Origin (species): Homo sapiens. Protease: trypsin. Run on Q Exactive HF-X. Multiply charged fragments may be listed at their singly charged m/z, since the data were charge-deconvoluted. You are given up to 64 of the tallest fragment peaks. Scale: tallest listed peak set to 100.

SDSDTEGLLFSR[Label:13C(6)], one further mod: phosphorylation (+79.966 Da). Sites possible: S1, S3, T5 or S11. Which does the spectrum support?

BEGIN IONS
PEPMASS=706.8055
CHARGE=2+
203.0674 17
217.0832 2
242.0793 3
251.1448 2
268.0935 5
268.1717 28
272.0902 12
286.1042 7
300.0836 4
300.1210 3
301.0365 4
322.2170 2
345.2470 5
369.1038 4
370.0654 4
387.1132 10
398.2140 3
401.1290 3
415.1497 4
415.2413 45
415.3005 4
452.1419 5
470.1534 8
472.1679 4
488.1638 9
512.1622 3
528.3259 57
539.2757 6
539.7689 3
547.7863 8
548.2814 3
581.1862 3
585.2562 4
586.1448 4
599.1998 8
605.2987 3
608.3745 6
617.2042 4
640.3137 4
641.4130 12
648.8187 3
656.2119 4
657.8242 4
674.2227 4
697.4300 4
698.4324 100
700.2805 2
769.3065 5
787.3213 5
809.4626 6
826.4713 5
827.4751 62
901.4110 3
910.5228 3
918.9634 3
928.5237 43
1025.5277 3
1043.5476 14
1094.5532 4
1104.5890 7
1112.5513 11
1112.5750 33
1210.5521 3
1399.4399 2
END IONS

The modification resides on S3; written in full, SDS[Phospho]DTEGLLFSR[Label:13C(6)]. Fits S3, not S1: b2 at 203.0674 and y10 at 1210.5521. S3 accounts for b3 at 370.0654, y8 at 928.5237 and y9 at 1043.5476, which T5 cannot do. y4 at 528.3259, y6 at 698.4324 and y7 at 827.4751 can be matched with the modification on S3, but not with it on S11.

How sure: high
Fragment annotation: 698.4324 = y6, 827.4751 = y7, 528.3259 = y4, 415.2413 = y3, 928.5237 = y8, 1112.5750 = y10-H3PO4, 268.1717 = y2, 203.0674 = b2, 1043.5476 = y9, 272.0902 = b3-H3PO4, 641.4130 = y5, 387.1132 = b4-H3PO4, 488.1638 = b5-H3PO4, 809.4626 = y7-H2O, 787.3213 = b8-H3PO4, 674.2227 = b7-H3PO4, 586.1448 = b5, 657.8242 = p-H3PO4++, 617.2042 = b6-H3PO4, 370.0654 = b3, 398.2140 = y3-NH3, 1210.5521 = y10, 217.0832 = int. DT, 251.1448 = y2-NH3